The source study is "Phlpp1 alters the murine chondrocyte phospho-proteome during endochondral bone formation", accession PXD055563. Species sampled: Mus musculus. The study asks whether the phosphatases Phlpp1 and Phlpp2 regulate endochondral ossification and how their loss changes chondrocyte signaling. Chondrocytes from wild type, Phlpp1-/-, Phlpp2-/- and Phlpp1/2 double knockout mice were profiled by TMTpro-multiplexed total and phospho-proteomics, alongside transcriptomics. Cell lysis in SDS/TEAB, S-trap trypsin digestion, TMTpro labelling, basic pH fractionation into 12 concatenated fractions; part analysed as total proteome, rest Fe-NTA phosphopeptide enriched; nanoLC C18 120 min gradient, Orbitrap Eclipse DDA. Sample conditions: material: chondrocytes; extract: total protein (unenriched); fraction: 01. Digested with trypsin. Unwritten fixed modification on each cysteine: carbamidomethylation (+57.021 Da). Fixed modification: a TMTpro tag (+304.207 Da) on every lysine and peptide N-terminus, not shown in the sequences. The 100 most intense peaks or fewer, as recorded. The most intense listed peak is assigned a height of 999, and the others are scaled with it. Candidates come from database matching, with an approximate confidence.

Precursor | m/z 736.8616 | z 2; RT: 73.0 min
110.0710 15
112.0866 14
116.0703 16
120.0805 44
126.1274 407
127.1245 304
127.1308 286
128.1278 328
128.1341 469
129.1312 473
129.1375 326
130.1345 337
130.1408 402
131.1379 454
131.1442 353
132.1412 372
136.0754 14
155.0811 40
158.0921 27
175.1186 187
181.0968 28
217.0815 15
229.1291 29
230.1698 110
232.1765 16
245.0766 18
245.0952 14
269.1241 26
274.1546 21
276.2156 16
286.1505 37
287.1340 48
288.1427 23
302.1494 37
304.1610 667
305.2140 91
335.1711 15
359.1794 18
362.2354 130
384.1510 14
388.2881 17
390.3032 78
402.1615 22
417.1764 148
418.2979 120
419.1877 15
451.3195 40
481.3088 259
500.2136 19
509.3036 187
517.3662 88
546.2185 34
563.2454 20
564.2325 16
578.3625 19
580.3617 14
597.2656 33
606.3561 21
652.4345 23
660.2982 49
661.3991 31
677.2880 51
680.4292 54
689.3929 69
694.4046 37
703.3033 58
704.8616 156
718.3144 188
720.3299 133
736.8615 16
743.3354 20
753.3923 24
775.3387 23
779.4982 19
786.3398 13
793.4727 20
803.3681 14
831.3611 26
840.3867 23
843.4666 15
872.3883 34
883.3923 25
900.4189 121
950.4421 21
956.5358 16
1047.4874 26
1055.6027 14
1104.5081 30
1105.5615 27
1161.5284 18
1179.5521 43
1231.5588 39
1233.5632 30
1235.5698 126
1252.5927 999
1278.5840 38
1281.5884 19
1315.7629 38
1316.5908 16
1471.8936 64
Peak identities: y1+ at 175.1186, y2+ at 304.1610, y3+ at 419.1877, y6+ at 720.3299, b1+ at 362.2354, b2+ at 509.3036, b3+ at 606.3561, b4+ at 753.3923, y1-NH3+ at 158.0921, y2-H2O+ at 286.1505, y2-NH3+ at 287.1340, y3-NH3+ at 402.1615, y6-NH3+ at 703.3033, y7-CH4SO+ at 803.3681, y8-CH4SO+ at 900.4189, y9-CH4SO+ at 1047.4874, b4-CH4SO+ at 689.3929, b6-CH4SO+ at 843.4666, b8-CH4SO+ at 1105.5615, a2+ at 481.3088, a3+ at 578.3625, precursor-CH4SO++ at 704.8616, precursor++ at 736.8615, PGF internal at 302.1494, PGFD internal at 417.1764, PGFDE internal at 546.2185, imm(R-NH3) at 112.0866, imm(F) at 120.0805, tag ion at 305.2140, reporter ion at 126.1274, reporter ion at 127.1245, reporter ion at 127.1308, reporter ion at 128.1278, reporter ion at 128.1341, reporter ion at 129.1312, reporter ion at 129.1375, reporter ion at 130.1345, reporter ion at 130.1408, reporter ion at 131.1379, reporter ion at 131.1442, reporter ion at 132.1412
Top candidate: GFPM[Oxidation]PGFDER
Match probability: 0.99
Calculated mass: 1471.7090 Da
Cleavages seen: 7 of 9
Protein: Serine hydroxymethyltransferase, mitochondrial (Shmt2, Q9CZN7)
Position in protein: 495-504
Organism: Mus musculus
Probable second peptide in the scan: IVYVNEK, 2+, precursor 736.95. Ions: y1+ at 451.3195, b2+ at 517.3662, y2+ at 580.3617, b3+ at 680.4292, y3+ at 694.4046, b4+ at 779.4982, y4+ at 793.4727, y5+ at 956.5358, y6+ at 1055.6027